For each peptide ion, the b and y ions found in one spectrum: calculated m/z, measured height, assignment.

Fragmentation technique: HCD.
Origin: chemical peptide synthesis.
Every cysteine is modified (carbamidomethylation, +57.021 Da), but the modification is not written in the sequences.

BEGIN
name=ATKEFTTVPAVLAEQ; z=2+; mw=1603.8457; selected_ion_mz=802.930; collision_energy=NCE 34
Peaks
147.076[0.35] = y_1
173.092[0.25] = b_2
276.119[0.11] = y_2
301.187[0.08] = b_3
347.156[0.06] = y_3
430.230[0.21] = b_4
439.735[0.11] = b_8^2+
460.240[0.07] = y_4
488.261[0.23] = b_9^2+
523.779[0.30] = b_10^2+
559.309[0.19] = y_5
573.314[0.27] = b_11^2+
577.298[0.20] = b_5
629.856[0.04] = b_12^2+
630.346[0.06] = y_6
678.346[0.18] = b_6
727.398[0.17] = y_7
779.393[0.17] = b_7
878.462[1.00] = b_8
975.515[0.03] = b_9
1028.562[0.14] = y_10
1046.552[0.63] = b_10
1145.620[0.54] = b_11
1258.704[0.06] = b_12
1329.741[0.03] = b_13
END

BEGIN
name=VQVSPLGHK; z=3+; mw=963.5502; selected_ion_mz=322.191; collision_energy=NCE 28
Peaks
147.113[0.23] = y_1
227.642[0.03] = y_4^2+
228.134[0.70] = b_2
276.169[0.79] = y_5^2+
284.172[0.34] = y_2
319.685[0.33] = y_6^2+
327.203[0.25] = b_3
341.193[1.00] = y_3
414.235[0.34] = b_4
454.277[0.55] = y_4
511.287[0.06] = b_5
551.330[0.99] = y_5
638.362[0.75] = y_6
737.430[0.06] = y_7
END

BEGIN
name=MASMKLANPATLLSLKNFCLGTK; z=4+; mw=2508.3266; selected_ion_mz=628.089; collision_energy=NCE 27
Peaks
147.113[0.03] = y_1
203.085[0.31] = b_2
248.160[0.02] = y_2
290.117[0.04] = b_3
305.182[0.03] = y_3
367.190[0.02] = b_7^2+
424.212[0.05] = b_8^2+
472.738[0.10] = b_9^2+
484.255[0.04] = y_8^2+
508.257[0.05] = b_10^2+
540.797[0.04] = y_9^2+
554.980[0.37] = y_15^3+
558.781[0.05] = b_11^2+
578.297[0.03] = y_5
584.313[0.16] = y_10^2+
592.994[0.01] = y_16^3+
615.323[0.03] = b_12^2+
640.855[0.22] = y_11^2+
662.336[0.03] = b_6
697.066[0.13] = y_19^3+
697.397[0.31] = y_12^2+
725.365[0.05] = y_6
733.374[0.10] = b_7
740.746[0.08] = y_20^3+
747.921[0.76] = y_13^2+
769.757[0.84] = y_21^3+
783.440[0.15] = y_14^2+
793.436[1.00] = y_22^3+
831.966[0.62] = y_15^2+
835.970[0.02] = b_16^2+
839.408[0.11] = y_7
847.416[0.30] = b_8
888.987[0.08] = y_16^2+
892.992[0.02] = b_17^2+
924.506[0.16] = y_17^2+
967.503[0.07] = y_8
981.048[0.12] = y_18^2+
1015.506[0.01] = b_10
1045.096[0.04] = y_19^2+
1080.587[0.03] = y_9
1167.619[0.06] = y_10
1280.703[0.02] = y_11
END